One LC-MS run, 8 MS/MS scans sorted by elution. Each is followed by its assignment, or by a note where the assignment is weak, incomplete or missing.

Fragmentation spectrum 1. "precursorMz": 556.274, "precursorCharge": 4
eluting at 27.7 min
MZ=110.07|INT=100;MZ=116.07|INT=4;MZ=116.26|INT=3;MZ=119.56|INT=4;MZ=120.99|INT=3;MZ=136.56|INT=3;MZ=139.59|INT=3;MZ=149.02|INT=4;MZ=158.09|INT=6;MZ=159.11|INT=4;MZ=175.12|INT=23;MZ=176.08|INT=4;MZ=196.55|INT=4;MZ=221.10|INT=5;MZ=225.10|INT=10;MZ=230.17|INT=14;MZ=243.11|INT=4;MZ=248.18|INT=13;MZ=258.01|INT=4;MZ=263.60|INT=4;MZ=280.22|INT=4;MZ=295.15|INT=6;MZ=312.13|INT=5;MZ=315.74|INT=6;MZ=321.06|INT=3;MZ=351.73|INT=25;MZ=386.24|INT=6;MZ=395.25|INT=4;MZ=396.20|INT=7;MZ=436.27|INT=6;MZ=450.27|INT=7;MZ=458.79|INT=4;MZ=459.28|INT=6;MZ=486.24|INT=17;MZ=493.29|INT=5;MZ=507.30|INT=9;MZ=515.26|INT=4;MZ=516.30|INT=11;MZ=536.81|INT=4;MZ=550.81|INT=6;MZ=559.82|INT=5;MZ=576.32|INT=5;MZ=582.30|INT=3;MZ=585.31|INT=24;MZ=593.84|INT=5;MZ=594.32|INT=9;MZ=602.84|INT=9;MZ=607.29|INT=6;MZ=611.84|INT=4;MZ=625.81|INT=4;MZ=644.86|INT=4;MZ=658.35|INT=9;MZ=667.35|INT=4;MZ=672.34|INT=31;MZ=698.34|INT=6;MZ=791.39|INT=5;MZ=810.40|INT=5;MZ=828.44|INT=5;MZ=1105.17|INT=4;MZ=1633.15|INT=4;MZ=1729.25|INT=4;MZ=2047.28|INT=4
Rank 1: [TMT6plex]-K[TMT6plex]DSQNSS[Phospho]QHSVSSHR
ID confidence: uncertain, 40%
Next best: [TMT6plex]-K[TMT6plex]DS[Phospho]QNSSQHSVSSHR [outside chance, 35%]; [TMT6plex]-K[TMT6plex]DSQNS[Phospho]SQHSVSSHR [outside chance, 20%]
The site of the modification is ambiguous.
Fragment matches under the best match: Imm-H = 110.07, y1-17 = 158.09, y1 = 175.12, int(HS) = 225.10, whole tag = 230.17, int(QN) = 243.11, y2-17 = 295.15, int(SSH) = 312.13, b2(2+) = 351.73, b3-18(2+) = 386.24, b3(2+) = 395.25, y7-18(2+) = 396.20, b4-18(2+) = 450.27, b4(2+) = 459.28, y4 = 486.24, b5-18(2+) = 507.30, b5(2+) = 516.30, b6-18(2+) = 550.81, b6(2+) = 559.82, y5 = 585.31, b7-98(2+) = 594.32, b8-98(2+) = 658.35, y6 = 672.34, b8-18(2+) = 698.34, y7-18 = 791.39

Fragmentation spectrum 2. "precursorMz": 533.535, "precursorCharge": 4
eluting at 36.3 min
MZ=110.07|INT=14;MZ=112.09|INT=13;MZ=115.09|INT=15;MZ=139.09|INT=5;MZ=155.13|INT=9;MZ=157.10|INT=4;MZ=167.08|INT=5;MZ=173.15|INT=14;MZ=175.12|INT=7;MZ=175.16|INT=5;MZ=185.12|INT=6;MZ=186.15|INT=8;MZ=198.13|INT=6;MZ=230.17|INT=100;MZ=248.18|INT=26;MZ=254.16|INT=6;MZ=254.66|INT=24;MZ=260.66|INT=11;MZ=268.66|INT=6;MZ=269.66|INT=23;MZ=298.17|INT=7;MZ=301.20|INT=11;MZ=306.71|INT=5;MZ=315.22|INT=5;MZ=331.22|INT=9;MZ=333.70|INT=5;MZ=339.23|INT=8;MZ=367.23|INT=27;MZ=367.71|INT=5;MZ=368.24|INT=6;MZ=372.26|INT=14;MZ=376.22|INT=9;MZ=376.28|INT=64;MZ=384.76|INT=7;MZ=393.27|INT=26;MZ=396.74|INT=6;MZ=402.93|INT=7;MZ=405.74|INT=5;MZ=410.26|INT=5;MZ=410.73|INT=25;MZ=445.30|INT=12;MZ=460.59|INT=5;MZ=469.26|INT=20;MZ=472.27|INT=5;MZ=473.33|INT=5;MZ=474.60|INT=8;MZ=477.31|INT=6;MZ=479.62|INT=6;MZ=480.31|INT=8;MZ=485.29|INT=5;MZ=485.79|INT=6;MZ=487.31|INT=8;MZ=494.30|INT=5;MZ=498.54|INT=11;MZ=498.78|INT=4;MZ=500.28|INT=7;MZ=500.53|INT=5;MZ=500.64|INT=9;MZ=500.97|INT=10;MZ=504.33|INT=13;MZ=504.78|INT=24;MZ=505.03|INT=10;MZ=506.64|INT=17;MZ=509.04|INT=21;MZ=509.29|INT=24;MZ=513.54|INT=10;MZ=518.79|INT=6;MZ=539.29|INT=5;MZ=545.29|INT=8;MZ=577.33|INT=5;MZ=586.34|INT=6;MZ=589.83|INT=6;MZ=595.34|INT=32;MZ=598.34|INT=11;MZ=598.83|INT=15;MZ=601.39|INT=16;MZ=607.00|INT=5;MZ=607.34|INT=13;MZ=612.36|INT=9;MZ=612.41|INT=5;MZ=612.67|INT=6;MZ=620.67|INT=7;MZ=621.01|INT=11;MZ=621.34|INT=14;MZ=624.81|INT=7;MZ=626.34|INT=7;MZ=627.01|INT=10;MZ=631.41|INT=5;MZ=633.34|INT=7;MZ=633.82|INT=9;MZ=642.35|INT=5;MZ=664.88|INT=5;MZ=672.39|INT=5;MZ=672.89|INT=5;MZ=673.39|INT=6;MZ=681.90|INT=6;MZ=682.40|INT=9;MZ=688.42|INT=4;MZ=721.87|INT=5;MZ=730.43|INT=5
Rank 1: [TMT6plex]-HLDRS[Phospho]PESDRPRK[TMT6plex]
ID confidence: secure, 98%
Fragment matches: Imm-H = 110.07, Imm-R-17 = 112.09, whole tag = 230.17, b3(2+) = 298.17, y3-17(2+) = 306.71, y3(2+) = 315.22, a1 = 339.23, b1 = 367.23, b4-17(2+) = 367.71, b4(2+) = 376.22, y1 = 376.28, y4-17(2+) = 384.76, y4(2+) = 393.27, int(RPR) = 410.26, b5-98(2+) = 410.73, b2 = 480.31, y6-18(2+) = 485.29, y6-17(2+) = 485.79, y6(2+) = 494.30, parent-98(4+) = 509.04, parent-98(4+)+i = 509.29, b3-18 = 577.33, b3 = 595.34, y8-18(2+) = 598.34, y8-17(2+) = 598.83, y8(2+) = 607.34, y3-17 = 612.41, b9-98(2+) = 624.81

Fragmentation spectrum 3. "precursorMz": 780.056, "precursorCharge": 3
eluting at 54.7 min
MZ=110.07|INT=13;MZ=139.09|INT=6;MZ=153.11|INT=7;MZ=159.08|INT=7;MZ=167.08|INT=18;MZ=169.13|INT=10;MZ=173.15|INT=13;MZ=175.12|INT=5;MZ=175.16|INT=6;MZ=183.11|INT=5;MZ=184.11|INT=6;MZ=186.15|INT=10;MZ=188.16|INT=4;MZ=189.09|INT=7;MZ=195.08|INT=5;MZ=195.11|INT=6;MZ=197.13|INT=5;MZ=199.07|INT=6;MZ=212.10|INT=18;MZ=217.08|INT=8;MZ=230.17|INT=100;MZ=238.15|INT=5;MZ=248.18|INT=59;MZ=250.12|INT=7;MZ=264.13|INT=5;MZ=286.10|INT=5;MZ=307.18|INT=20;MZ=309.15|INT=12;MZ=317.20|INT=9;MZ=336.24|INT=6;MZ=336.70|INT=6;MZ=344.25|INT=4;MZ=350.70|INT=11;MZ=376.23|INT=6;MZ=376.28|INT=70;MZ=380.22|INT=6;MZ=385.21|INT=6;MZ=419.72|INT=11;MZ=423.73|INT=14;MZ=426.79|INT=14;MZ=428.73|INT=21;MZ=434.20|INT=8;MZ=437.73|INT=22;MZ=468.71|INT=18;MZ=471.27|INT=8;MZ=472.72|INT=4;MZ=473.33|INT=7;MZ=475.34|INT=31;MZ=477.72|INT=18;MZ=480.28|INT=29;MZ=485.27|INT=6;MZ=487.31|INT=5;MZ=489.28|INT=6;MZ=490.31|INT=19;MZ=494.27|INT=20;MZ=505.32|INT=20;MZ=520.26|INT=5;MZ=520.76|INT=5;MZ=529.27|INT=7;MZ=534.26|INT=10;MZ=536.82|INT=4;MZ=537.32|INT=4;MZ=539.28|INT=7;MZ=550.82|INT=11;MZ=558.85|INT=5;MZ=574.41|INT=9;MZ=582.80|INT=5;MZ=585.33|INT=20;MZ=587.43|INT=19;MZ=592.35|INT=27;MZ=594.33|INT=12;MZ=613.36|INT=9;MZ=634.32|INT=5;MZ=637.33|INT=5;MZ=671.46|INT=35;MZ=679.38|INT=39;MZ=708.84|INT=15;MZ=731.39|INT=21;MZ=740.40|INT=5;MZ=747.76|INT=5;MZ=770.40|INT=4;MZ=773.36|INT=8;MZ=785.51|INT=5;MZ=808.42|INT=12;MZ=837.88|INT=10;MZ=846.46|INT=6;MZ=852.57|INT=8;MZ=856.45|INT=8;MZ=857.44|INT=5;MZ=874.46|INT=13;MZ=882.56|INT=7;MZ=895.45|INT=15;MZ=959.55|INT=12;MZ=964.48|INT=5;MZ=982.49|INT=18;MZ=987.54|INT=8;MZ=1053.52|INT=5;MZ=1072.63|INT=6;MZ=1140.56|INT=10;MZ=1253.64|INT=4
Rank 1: [TMT6plex]-RTGS[Phospho]SSSILSASSESSEK[TMT6plex]
ID confidence: uncertain, 50%
Next best: [TMT6plex]-RT[Phospho]GSSSSILSASSESSEK[TMT6plex] [uncertain, 45%]
The site of the modification is ambiguous.
Fragment matches under the best match: whole tag = 230.17, b4-98(2+) = 307.18, b5-98(2+) = 350.70, y1 = 376.28, b6-18(2+) = 434.20, b7-98(2+) = 437.73, b7-18(2+) = 477.72, y2-18 = 487.31, b8-98(2+) = 494.27, y2 = 505.32, b8-18(2+) = 534.26, b9-98(2+) = 550.82, y3 = 592.35, b10-98(2+) = 594.33, b4-98 = 613.36, b10-18(2+) = 634.32, y4 = 679.38, y5 = 808.42, b7-98 = 874.46, y6 = 895.45, y7-18 = 964.48, y7 = 982.49, b8-98 = 987.54, y8 = 1053.52, y9 = 1140.56, y10 = 1253.64

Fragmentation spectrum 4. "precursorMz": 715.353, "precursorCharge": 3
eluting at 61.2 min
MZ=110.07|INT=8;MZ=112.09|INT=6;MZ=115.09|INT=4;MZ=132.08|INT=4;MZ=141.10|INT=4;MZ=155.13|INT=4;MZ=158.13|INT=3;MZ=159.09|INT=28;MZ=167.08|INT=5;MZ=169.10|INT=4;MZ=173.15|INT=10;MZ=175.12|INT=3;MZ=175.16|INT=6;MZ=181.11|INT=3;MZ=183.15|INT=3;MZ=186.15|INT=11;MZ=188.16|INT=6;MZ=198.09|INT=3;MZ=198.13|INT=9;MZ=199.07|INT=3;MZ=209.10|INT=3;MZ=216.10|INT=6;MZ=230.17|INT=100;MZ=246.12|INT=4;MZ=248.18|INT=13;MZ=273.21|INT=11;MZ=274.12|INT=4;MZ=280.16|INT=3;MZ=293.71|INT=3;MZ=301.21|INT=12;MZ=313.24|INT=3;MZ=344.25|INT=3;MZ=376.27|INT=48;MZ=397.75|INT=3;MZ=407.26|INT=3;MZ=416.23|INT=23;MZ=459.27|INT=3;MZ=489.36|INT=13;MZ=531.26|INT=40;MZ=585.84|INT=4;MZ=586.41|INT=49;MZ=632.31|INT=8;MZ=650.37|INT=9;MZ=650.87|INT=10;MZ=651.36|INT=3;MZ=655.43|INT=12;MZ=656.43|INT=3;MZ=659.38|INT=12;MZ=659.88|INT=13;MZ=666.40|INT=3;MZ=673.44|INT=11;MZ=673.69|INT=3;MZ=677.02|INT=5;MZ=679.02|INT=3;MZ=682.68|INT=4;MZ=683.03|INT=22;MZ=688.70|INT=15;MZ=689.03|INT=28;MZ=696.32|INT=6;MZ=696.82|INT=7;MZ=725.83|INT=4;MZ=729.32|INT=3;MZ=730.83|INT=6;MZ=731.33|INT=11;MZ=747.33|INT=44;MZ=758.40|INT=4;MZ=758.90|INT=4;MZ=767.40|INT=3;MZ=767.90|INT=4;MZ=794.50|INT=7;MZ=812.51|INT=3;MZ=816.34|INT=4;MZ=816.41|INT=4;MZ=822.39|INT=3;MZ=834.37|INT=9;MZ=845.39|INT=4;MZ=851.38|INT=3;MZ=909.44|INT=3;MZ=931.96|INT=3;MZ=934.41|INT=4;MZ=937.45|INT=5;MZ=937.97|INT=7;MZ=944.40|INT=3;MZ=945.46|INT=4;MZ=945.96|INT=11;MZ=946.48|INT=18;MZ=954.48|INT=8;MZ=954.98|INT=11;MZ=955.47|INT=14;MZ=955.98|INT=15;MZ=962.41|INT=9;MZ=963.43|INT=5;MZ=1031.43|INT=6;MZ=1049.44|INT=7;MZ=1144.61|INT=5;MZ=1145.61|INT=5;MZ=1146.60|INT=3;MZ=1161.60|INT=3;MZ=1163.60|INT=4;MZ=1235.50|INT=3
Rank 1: [TMT6plex]-ADDTDSQSWRS[Phospho]PLK[TMT6plex]
ID confidence: favoured, 65%
Next best: [TMT6plex]-ADDTDSQS[Phospho]WRSPLK[TMT6plex] [outside chance, 35%]
The site of the modification is ambiguous.
Fragment matches under the best match: Imm-R-17 = 112.09, Imm-W = 159.09, whole tag = 230.17, a1 = 273.21, y3(2+) = 293.71, b1 = 301.21, y1 = 376.27, b2 = 416.23, y2 = 489.36, b3 = 531.26, y3 = 586.41, b4 = 632.31, y9-98(2+) = 650.37, y9-98(2+)+i = 650.87, y4-98 = 655.43, b10(2+) = 696.32, b10(2+)+i = 696.82, b5-18 = 729.32, b11-98(2+) = 730.83, b5 = 747.33, b6 = 834.37

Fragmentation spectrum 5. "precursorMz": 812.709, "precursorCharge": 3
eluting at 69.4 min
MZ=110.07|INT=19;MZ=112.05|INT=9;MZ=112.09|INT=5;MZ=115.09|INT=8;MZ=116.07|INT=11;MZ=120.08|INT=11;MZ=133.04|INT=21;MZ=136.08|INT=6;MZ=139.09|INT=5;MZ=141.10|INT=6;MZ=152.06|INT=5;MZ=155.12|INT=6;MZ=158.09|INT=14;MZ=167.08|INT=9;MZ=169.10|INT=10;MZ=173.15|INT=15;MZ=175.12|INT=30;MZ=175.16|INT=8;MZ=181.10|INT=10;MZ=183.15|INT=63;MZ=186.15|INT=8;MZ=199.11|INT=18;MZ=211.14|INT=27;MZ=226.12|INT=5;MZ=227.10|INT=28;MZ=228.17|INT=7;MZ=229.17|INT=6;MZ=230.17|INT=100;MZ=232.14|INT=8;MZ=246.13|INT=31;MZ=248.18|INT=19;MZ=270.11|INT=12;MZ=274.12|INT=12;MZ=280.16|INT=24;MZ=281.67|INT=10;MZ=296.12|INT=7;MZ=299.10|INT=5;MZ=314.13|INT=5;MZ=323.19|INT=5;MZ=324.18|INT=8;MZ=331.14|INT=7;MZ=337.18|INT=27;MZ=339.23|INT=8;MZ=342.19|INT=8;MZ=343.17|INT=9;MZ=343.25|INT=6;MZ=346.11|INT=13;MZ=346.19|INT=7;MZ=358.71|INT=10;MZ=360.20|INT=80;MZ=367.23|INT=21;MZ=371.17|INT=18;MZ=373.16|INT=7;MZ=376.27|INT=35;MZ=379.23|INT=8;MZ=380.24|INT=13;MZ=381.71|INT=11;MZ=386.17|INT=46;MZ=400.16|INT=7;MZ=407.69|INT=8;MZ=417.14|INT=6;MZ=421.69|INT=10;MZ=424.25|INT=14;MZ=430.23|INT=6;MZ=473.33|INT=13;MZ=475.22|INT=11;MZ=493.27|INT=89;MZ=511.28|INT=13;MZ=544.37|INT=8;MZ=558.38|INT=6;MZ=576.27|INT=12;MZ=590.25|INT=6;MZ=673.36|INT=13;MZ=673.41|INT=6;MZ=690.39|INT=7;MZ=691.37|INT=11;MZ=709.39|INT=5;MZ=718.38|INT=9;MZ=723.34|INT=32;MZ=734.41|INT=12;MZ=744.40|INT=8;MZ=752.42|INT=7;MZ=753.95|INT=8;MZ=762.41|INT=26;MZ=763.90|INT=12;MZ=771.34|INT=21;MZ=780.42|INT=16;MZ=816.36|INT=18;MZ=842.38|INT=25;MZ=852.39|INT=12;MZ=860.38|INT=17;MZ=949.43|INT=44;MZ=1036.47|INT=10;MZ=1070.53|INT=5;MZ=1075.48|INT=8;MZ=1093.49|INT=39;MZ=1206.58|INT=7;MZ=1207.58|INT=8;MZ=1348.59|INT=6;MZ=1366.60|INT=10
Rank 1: [TMT6plex]-HGS[Phospho]PTAPIC[Carbamidomethyl]LGSPEFTDQGR
ID confidence: favoured, 80%
Next best: [TMT6plex]-HGSPT[Phospho]APIC[Carbamidomethyl]LGSPEFTDQGR [outside chance, 20%]
The site of the modification is ambiguous.
Fragment matches under the best match: Imm-H = 110.07, Imm-R-17 = 112.09, Imm-F = 120.08, Imm-C(cam) = 133.04, int(AP-28) = 141.10, y1-17 = 158.09, int(AP) = 169.10, y1 = 175.12, int(PT-18) = 181.10, int(PI-28) = 183.15, int(PT) = 199.11, int(PI) = 211.14, int(PE) = 227.10, whole tag = 230.17, y2 = 232.14, int(IC[Carbamidomethyl]-28) = 246.13, int(IC[Carbamidomethyl]) = 274.12, b3(2+) = 296.12, int(SPE) = 314.13, int(C[Carbamidomethyl]LG) = 331.14, a1 = 339.23, y3-18 = 342.19, y3-17 = 343.17, b5-98(2+) = 346.19, y3 = 360.20, b1 = 367.23, int(PIC[Carbamidomethyl]) = 371.17, b6-98(2+) = 381.71, b5-18(2+) = 386.17, b6-18(2+) = 421.69, b2 = 424.25, b7-98(2+) = 430.23, y4 = 475.22, b3-98 = 493.27, y5 = 576.27, int(PEFTD) = 590.25, b5-98 = 691.37, y6 = 723.34, b6-98 = 762.41, b5-18 = 771.34, b6-18 = 842.38, y7 = 852.39, b6 = 860.38, y8 = 949.43, y9 = 1036.47, b8 = 1070.53, y10-18 = 1075.48, y10 = 1093.49, y11 = 1206.58, y11+i = 1207.58, y12-18 = 1348.59, y12 = 1366.60

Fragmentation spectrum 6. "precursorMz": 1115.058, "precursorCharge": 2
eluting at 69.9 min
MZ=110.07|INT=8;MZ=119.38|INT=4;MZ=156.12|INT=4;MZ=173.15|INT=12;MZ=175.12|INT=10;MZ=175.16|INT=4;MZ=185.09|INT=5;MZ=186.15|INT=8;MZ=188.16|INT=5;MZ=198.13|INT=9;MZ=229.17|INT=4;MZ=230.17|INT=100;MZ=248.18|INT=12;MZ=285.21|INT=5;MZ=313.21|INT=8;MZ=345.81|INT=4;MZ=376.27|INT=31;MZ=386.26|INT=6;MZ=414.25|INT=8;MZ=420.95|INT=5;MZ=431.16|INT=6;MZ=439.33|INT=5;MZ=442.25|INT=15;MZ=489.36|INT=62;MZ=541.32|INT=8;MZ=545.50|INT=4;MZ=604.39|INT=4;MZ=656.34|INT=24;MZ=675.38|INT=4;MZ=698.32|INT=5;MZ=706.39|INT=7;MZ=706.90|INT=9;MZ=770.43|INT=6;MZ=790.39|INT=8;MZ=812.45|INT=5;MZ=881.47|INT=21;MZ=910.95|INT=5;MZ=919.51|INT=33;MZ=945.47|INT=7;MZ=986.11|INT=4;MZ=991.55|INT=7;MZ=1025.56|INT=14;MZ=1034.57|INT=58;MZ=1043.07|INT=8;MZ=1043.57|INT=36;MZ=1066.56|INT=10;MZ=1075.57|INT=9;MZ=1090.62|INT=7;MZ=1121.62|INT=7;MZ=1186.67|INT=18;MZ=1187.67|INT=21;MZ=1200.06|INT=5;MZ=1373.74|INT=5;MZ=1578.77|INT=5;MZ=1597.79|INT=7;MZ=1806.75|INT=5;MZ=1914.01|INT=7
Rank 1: [TMT6plex]-M[Oxidation]EVDRS[Phospho]PGLPMSDLK[TMT6plex]
ID confidence: probable, 90%
Fragment matches: whole tag = 230.17, y1 = 376.27, int(PMSD) = 431.16, b2-64 = 442.25, y2 = 489.36, b3-64 = 541.32, y3 = 604.39, b4-64 = 656.34, y11-98(2+) = 706.39, y11-98(2+)+i = 706.90, y6 = 919.51, b6-98 = 945.47, y9 = 1186.67, y9+i = 1187.67

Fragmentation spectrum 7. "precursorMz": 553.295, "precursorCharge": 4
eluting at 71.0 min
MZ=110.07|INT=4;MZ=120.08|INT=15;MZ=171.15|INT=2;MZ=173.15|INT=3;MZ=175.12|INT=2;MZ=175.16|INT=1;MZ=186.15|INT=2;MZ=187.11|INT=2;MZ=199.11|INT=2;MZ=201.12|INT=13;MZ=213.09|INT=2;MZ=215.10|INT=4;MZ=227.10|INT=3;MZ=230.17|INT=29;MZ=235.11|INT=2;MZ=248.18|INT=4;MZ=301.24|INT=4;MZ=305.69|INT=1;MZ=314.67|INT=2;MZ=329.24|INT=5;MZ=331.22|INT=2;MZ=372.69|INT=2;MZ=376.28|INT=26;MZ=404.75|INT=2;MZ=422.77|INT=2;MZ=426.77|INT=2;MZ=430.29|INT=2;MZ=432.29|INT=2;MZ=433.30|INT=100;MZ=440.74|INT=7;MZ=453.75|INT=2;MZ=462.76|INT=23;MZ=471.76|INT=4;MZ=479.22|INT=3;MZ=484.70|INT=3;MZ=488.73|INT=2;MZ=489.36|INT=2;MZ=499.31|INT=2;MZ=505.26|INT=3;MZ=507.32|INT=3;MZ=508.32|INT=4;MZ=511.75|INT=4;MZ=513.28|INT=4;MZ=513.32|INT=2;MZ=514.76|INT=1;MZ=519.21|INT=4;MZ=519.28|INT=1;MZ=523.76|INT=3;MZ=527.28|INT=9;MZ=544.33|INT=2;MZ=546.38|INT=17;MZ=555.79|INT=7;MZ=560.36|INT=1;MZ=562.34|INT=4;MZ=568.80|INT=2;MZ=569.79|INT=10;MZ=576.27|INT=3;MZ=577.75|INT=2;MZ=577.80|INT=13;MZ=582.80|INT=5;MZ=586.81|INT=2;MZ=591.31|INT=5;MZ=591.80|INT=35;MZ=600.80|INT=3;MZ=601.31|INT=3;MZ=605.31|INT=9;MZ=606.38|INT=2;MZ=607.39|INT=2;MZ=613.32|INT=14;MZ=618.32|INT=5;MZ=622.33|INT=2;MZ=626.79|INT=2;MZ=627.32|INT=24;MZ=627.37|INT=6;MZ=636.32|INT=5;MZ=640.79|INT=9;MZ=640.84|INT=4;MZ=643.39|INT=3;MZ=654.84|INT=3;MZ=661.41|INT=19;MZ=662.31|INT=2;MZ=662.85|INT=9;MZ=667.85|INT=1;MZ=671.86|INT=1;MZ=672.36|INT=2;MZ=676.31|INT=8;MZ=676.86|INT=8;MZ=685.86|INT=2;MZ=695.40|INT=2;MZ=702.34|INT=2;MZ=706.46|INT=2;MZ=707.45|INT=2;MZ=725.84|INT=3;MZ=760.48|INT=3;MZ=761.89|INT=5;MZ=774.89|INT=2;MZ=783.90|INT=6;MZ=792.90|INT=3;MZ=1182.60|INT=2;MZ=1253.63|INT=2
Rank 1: [TMT6plex]-VTS[Phospho]RGPDEEAVVDLGK[TMT6plex]
ID confidence: probable, 95%
Fragment matches: int(VD-28) = 187.11, int(PD) = 213.09, int(VD) = 215.10, whole tag = 230.17, a1 = 301.24, b1 = 329.24, y1 = 376.28, b2 = 430.29, y2 = 433.30, b7-98(2+) = 462.76, b3-98 = 499.31, b7(2+) = 511.75, b8-98(2+) = 527.28, y3 = 546.38, b8(2+) = 576.27, b9-98(2+) = 591.80, b10-98(2+) = 627.32, b9(2+) = 640.79, y4-18 = 643.39, y4 = 661.41, b10(2+) = 676.31, b11-98(2+) = 676.86, b11(2+) = 725.84, y5 = 760.48, b13-98(2+) = 783.90, b9-98 = 1182.60, b10-98 = 1253.63

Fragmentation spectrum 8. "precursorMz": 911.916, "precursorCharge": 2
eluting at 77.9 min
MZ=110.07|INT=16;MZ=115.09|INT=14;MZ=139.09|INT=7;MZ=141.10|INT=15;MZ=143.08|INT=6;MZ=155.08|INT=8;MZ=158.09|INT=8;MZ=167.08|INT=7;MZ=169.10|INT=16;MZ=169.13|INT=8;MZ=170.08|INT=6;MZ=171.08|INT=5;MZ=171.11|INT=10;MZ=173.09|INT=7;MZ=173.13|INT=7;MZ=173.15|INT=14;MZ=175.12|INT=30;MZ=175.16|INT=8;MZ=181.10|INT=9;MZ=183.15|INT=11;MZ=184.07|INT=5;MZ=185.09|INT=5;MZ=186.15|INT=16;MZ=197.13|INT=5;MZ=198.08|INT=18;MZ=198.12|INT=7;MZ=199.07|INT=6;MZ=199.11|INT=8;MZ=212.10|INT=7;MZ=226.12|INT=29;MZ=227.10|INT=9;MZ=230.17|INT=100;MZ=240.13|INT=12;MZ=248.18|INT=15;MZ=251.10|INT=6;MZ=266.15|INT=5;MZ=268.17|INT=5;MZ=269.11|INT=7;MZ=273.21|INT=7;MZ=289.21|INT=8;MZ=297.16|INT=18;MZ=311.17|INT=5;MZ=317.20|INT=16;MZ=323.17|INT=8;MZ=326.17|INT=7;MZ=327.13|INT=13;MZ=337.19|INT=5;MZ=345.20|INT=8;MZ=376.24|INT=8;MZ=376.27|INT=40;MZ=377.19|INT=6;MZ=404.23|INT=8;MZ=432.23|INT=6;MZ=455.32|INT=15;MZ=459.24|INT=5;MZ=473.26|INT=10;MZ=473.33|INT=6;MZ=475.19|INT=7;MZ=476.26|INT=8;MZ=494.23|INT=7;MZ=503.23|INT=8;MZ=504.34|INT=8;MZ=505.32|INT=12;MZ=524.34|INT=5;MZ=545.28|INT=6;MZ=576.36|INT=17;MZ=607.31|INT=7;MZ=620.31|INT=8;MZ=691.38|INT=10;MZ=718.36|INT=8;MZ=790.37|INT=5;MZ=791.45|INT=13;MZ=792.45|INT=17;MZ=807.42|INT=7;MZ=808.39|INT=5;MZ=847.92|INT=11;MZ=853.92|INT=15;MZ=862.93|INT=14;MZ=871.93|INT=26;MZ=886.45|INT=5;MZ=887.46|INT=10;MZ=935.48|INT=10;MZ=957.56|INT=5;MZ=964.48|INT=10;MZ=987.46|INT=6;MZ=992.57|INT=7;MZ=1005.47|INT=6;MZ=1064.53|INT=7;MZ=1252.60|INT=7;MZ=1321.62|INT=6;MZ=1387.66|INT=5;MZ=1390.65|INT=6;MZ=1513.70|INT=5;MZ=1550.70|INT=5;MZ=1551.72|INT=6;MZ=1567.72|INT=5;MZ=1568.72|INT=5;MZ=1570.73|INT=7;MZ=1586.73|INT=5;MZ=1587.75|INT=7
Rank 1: [TMT6plex]-SSS[Phospho]STEQSLMMGLR
ID confidence: probable, 90%
Fragment matches: y1-17 = 158.09, y1 = 175.12, whole tag = 230.17, a1 = 289.21, b1 = 317.20, a2 = 376.24, b2 = 404.23, y4-17 = 459.24, b3-98 = 473.26, y4 = 476.26, y5 = 607.31, b6-98 = 790.37, y7 = 807.42, parent-98(2+) = 862.93, y8 = 935.48, b8-98 = 1005.47, y9 = 1064.53, y11 = 1252.60, y12-98 = 1321.62

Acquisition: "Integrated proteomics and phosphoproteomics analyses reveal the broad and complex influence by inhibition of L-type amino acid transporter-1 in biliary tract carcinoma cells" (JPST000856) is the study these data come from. The biological material was derived from Homo sapiens. Conditions of this sample: strain: HuCCT1; material: biliary tract cancer cells; extract: IMAC phosphopeptide enrichment. The digestion used trypsin. Instrument = Q Exactive.